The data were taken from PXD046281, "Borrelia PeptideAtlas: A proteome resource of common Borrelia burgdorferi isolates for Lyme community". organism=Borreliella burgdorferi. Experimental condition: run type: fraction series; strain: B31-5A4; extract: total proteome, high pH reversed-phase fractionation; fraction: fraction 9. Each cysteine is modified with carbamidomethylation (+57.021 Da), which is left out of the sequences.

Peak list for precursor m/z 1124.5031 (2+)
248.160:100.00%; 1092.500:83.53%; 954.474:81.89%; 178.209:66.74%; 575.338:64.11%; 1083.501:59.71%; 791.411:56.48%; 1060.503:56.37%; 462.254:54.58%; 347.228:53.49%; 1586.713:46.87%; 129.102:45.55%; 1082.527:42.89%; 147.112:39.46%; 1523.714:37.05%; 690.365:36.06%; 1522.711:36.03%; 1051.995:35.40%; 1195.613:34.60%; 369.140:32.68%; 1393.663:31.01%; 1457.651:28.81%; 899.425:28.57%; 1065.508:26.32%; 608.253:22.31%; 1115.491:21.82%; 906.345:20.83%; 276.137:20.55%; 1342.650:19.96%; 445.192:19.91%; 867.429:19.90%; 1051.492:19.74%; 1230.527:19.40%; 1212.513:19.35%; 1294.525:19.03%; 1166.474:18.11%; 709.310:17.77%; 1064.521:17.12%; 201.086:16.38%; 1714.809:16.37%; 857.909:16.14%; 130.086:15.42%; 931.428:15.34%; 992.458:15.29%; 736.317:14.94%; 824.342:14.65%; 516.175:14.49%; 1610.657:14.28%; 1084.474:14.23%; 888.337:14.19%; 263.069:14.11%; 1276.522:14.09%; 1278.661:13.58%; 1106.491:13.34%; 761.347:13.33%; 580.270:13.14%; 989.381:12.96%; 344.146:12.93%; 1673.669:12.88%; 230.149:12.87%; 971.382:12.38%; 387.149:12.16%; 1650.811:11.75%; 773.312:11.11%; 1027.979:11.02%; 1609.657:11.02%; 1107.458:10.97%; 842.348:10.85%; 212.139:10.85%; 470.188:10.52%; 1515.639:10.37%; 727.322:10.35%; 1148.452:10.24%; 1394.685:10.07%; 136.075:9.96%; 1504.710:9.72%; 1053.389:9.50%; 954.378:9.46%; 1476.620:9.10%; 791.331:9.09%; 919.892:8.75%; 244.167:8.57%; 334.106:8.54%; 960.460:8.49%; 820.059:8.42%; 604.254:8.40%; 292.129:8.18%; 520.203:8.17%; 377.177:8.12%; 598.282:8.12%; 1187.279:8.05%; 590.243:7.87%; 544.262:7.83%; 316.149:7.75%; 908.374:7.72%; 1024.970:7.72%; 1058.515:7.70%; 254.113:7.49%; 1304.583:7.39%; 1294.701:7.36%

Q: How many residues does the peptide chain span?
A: The peptide is 19 residues long.

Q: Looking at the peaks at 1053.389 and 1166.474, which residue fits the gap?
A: Gap 113.085: leucine or isoleucine (L/I), residue mass 113.084.

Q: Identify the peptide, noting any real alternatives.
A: EAADM(+15.99)KEDM(+15.99)IQYTDLDVTK 99%

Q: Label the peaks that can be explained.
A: 147.112 (y1) | 248.160 (y2) | 347.228 (y3) | 462.254 (y4) | 575.338 (y5) | 690.365 (y6) | 791.411 (y7) | 954.474 (y8) | 1082.527 (y9) | 1195.613 (y10) | 1342.650 (y11) | 1586.713 (y13) | 1714.809 (y14) | 857.909 (y14^2) | 931.428 (y15^2) | 201.086 (b2) | 387.149 (b4) | 906.345 (b8) | 1053.389 (b9) | 1166.474 (b10) | 1294.525 (b11) | 1673.669 (b14) | 129.102 (y1-H2O) | 130.086 (y1-NH3) | 230.149 (y2-H2O) | 1064.521 (y9-H2O) | 1065.508 (y9-NH3) | 1278.661 (y11-CH4SO) | 1393.663 (y12-CH4SO) | 1522.711 (y13-CH4SO) | 1650.811 (y14-CH4SO) | 899.425 (y15-CH4SO^2) | 254.113 (b3-H2O) | 369.140 (b4-H2O) | 470.188 (b5-CH4SO) | 516.175 (b5-H2O) | 598.282 (b6-CH4SO) | 727.322 (b7-CH4SO) | 773.312 (b7-H2O) | 842.348 (b8-CH4SO) | 888.337 (b8-H2O) | 989.381 (b9-CH4SO) | 1148.452 (b10-H2O) | 1230.527 (b11-CH4SO) | 1276.522 (b11-H2O) | 1609.657 (b14-CH4SO) | 1092.500 (precursor-CH4SO^2) | 1115.491 (precursor-H2O^2) | 263.069 (internal DM(+15.99)) | 276.137 (internal M(+15.99)K) | 292.129 (internal QY) | 316.149 (internal DVT) | 334.106 (internal ADM(+15.99)) | 344.146 (internal DLD) | 445.192 (internal TDLD) | 520.203 (internal DM(+15.99)KE) | 136.075 (immonium Y) | 1394.685 (y12-CH4SO iso1) | 1523.714 (y13-CH4SO iso1) | 1610.657 (b14-CH4SO iso1)

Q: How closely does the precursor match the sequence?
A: The calculated value is m/z 1124.5034, and the resulting error is -0.3 ppm.

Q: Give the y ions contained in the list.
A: y1, y2, y3, y4, y5, y6, y7, y8, y9, y10, y11, y13, y14 and y15.